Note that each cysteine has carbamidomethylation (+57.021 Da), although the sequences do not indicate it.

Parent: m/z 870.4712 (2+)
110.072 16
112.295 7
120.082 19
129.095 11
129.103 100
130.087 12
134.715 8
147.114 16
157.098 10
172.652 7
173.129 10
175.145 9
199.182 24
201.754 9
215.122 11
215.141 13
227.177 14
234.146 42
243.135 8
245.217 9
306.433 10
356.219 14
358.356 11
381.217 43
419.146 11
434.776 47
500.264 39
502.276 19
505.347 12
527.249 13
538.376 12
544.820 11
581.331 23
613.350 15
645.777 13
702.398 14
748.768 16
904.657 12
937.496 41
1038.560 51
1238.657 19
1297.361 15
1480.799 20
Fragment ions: 147.114 y1 | 234.146 y2 | 381.217 y3 | 581.331 y5 | 937.496 y8 | 1038.560 y9 | 1238.657 y11 | 1480.799 y13 | 502.276 b4 | 702.398 b6 | 129.103 y1-H2O | 130.087 y1-NH3 | 120.082 imm F
Possible identities: {"KMLESITNELSLFSK": "99%"}
Chemical formula: C77H130N18O25S
Calculated mass: 1738.9175 Da
Share of listed intensity explained: 50%
Precursor neutral mass: 1738.928 Da
Order not fixed by the main ion series: K1-M2, L3-E4, S5-I6, N8-L10, S11-L12

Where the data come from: Organism of origin: Homo sapiens. For these spectra the fragmentation method was HCD.